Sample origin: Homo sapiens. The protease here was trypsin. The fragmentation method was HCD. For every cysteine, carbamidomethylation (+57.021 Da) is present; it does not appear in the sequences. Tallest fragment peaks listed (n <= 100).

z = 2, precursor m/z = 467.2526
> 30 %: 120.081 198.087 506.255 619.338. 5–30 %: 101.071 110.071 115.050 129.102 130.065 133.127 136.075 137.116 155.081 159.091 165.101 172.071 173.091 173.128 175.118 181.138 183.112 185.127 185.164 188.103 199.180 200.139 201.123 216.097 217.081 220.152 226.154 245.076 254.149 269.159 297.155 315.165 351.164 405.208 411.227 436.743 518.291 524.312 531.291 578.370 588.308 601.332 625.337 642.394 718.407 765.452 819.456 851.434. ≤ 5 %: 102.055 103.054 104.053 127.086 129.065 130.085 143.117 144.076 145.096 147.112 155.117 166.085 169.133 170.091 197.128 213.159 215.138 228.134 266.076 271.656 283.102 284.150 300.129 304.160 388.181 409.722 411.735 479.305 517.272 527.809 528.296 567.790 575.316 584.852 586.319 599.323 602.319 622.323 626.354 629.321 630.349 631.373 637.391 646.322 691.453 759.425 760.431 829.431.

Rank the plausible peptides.
[+43.0058]-ATVLTTER
Posterior probability: 0.99

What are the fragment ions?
[(102.055, "imm. E"), (115.050, "b1+"), (173.128, "int(TV-CO)"), (175.118, "y1+"), (183.112, "int(TV-H2O)"), (185.164, "int(VL-CO)"), (188.103, "a2+"), (197.128, "int(LT-H2O)"), (198.087, "b2-H2O+"), (201.123, "int(TV)"), (213.159, "int(VL)"), (215.138, "int(LT)"), (216.097, "b2+"), (297.155, "b3-H2O+"), (304.160, "y2+"), (315.165, "b3+"), (388.181, "y3-NH3+"), (405.208, "y3+"), (506.255, "y4+"), (601.332, "y5-H2O+"), (619.338, "y5+"), (630.349, "b6+"), (718.407, "y6+"), (819.456, "y7+")]

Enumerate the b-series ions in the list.
b1, b2, b3 and b6.

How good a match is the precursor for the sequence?
Theoretical m/z = 467.2536, thus error = -2.2 ppm.

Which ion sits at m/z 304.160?
m/z 304.160, ion y2+, the last 2 residues (ER), charge 1+.